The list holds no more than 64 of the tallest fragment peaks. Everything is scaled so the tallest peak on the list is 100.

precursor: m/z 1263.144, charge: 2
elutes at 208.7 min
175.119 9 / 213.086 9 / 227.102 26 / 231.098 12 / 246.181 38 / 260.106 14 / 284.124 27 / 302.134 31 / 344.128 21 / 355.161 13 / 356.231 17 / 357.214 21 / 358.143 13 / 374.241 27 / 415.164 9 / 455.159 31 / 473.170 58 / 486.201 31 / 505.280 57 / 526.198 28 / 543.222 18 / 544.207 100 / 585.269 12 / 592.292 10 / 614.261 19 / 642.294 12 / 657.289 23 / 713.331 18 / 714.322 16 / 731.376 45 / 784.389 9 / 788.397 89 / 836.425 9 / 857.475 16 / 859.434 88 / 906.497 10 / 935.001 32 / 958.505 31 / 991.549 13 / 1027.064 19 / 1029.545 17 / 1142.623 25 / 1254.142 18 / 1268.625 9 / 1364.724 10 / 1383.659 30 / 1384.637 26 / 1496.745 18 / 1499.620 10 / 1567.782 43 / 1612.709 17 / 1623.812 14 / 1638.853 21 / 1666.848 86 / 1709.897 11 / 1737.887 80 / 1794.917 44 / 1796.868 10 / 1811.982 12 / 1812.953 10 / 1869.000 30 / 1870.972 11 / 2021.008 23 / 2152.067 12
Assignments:
* 213.086 = int. TE-H2O
* 227.102 = int. PE
* 231.098 = int. TE
* 246.181 = y2+
* 260.106 = int. MQ
* 284.124 = int. GPE
* 302.134 = int. TEA
* 344.128 = b3+
* 355.161 = int. AGPE
* 356.231 = y3-H2O+
* 357.214 = y3-NH3+
* 358.143 = int. PEM
* 374.241 = y3+
* 415.164 = int. GPEM
* 455.159 = b4-H2O+
* 473.170 = b4+
* 486.201 = int. PEMQ
* 505.280 = y4+
* 526.198 = b5-H2O+
* 544.207 = b5+
* 585.269 = int. PEMQV
* 657.289 = b6+
* 714.322 = b7+
* 731.376 = y6+
* 784.389 = b15++
* 788.397 = y7+
* 859.434 = y8+
* 906.497 = y17++
* 935.001 = y18++
* 958.505 = y9+
* 991.549 = y19++
* 1027.064 = y20++
* 1029.545 = y10+
* 1142.623 = y11+
* 1254.142 = precursor-H2O++
* 1268.625 = b12+
* 1383.659 = b13+
* 1496.745 = b14+
* 1567.782 = b15+
* 1638.853 = a16+
* 1666.848 = b16+
* 1709.897 = a17+
* 1737.887 = b17+
* 1794.917 = b18+
* 1811.982 = y17+
* 1869.000 = y18+
* 2021.008 = b20+
* 2152.067 = b21+
Likeliest peptide: [Gln->pyro-Glu]-QMTEAIGPSTIRDLAVAGPEMQVK
Confidence: 99%
Formula: C108H181N29O36S2
Share of listed intensity explained: 87%
Cleavages seen: 15 of 23
Taxon: Homo sapiens
Precursor neutral mass: 2524.273 Da
Order taken from the database: Q1-T3, P8-R12, P19-E20, V23-K24

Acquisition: The sample is from Homo sapiens. The sample: material: cell line; strain: OVCAR5. Digestion of the proteins employed trypsin. The fragmentation method was HCD.